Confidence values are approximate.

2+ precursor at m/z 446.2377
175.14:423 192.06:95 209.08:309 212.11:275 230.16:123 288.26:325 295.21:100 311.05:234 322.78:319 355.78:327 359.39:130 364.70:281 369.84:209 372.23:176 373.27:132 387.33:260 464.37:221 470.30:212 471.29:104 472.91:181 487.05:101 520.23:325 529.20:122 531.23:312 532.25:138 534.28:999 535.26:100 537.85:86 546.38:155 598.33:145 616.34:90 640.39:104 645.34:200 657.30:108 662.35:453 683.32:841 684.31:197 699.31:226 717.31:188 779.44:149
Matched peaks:
175.14: y1 +R
288.26: y2 +I
387.33: y3 +V
534.28: y4 +M[Oxidation]
662.35: y5 +Q
230.16: b3 +AGT
717.31: b7
645.34: y5-NH3
212.11: b3-H2O
699.31: b7-H2O
535.26: y4 isotope
Candidate sequences:
#1 AGTQM[Oxidation]VIR, probability 98%
Mods: oxidation on M5
Chemical formula: C36H66N12O12S
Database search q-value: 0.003
Species: Bdellovibrio bacteriovorus
Precursor neutral mass: 890.461 Da
Order not shown by the fragments: A1-T3

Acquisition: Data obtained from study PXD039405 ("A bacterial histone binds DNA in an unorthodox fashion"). Digestion enzyme: trypsin. Spectra were acquired by CID fragmentation. Fragments were measured at unit resolution, so match them within 0.5 m/z.